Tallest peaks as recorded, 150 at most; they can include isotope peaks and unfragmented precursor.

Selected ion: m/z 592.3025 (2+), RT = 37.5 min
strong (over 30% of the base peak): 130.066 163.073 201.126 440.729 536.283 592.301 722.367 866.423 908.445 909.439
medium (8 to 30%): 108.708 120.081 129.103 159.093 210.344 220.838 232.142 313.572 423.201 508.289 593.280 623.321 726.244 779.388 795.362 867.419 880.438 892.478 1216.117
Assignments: y2 +SG (163.073); b4 (423.201); b5 +I (536.283); b6 +W (722.367); b7 +W (908.445); y7-H2O^2+ (440.729); a5 (508.289); precursor^2+ (592.301); internal IS (201.126); imm. W (159.093)
Best match: IGDHIWWISG
How sure: almost certain, 99%
Lower-ranked matches: n/a
Formula: C57H78N14O14
Calculated monoisotopic mass: 1182.5822 Da
Intensity explained: 54%
Backbone bonds with an ion: 5 of 9
Measured neutral mass: 1182.590 Da
Stretches of unproven order: I1-H4, S9-G10

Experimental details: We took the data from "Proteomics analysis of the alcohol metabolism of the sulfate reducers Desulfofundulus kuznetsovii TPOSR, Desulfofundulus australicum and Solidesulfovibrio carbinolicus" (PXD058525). Experimental condition: material: cells; genotype: wild type; treatment: electron donor: ethanol; dose: 20 mM; medium: sulfate basal medium with cobalt and vitamin B12; time: mid-exponential phase. The peptides come from proteins digested with trypsin. Spectra from Orbitrap Exploris 480, fragmentation method HCD.